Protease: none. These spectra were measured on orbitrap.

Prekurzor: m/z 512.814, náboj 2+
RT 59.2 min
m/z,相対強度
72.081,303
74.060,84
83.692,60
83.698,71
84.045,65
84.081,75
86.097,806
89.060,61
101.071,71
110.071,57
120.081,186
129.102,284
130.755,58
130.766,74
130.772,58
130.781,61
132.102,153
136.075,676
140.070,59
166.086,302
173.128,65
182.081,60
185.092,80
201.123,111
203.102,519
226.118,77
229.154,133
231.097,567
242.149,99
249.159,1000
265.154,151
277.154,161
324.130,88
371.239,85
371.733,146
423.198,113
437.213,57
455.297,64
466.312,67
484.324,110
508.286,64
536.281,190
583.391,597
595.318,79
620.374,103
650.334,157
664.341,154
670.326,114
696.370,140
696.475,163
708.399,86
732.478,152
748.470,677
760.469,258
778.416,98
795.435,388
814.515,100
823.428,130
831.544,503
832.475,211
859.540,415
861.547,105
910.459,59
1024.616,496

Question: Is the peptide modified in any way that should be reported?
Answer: Modifications to report: none.

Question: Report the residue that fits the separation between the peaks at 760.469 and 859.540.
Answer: It works out to 99.071, which fits valine (V) (residue mass 99.068).

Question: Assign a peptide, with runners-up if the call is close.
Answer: YIKNKLVF - 0.99

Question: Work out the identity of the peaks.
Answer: Imm-V at 72.08, Imm-K-NH3 at 84.08, Imm-L/I at 86.10, Imm-F at 120.08, Imm-Y at 136.08, y1 at 166.09, a2 at 249.16, y2 at 265.15, b2 at 277.15, int(KNK) at 371.24, b6-H2O^2 at 371.73, int(NKLV) at 455.30, int(IKNK) at 484.32, y5 at 620.37, a6 at 732.48, y6 at 748.47, b6 at 760.47, a7 at 831.54, b7 at 859.54, y7 at 861.55, prec at 1024.62

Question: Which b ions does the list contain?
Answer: b2, b6 and b7.

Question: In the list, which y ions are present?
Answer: y1, y2, y5, y6 and y7.